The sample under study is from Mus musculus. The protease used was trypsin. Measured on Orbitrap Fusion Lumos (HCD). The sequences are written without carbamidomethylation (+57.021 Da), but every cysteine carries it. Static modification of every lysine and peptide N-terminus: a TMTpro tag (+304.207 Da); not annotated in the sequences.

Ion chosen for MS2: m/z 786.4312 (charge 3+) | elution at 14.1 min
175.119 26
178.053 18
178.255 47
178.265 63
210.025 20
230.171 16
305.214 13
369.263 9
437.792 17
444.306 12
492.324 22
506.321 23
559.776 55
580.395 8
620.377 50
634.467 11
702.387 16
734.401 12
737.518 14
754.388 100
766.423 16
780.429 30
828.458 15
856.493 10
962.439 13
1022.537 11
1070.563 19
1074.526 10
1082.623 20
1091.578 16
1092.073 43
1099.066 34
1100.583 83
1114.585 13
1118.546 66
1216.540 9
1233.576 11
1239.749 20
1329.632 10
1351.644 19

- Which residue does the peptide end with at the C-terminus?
  R, that is, arginine.

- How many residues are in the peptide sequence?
  14 amino acid residues.

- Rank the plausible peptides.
  1. KHHLDGETEEERIR	0.99

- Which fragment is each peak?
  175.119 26 y1
178.053 18 ?
178.255 47 ?
178.265 63 ?
210.025 20 ?
230.171 16 ?
305.214 13 tag ion
369.263 9 b1 2+
437.792 17 b2 2+
444.306 12 y3
492.324 22 ?
506.321 23 b3 2+
559.776 55 y9 2+
580.395 8 ?
620.377 50 b5 2+
634.467 11 ?
702.387 16 y5
734.401 12 ?
737.518 14 b1
754.388 100 ?
766.423 16 ?
780.429 30 prec-H2O 3+
828.458 15 b9 2+
856.493 10 ?
962.439 13 ?
1022.537 11 ?
1070.563 19 ?
1074.526 10 ?
1082.623 20 ?
1091.578 16 ?
1092.073 43 ?
1099.066 34 ?
1100.583 83 ?
1114.585 13 ?
1118.546 66 y9
1216.540 9 y10-NH3
1233.576 11 y10
1239.749 20 b5
1329.632 10 y11-NH3
1351.644 19 ?

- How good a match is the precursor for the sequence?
  A theoretical m/z of 786.4321 puts the error at -1.1 ppm.

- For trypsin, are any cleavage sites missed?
  2 altogether: after K1 and R12.

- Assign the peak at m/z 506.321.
  mz=506.321; ion=b3 2+; description=the first 3 residues (KHH), charge 2+

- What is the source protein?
  Glutathione S-transferase Mu 1 (Gstm1, P10649), residues 83 to 96.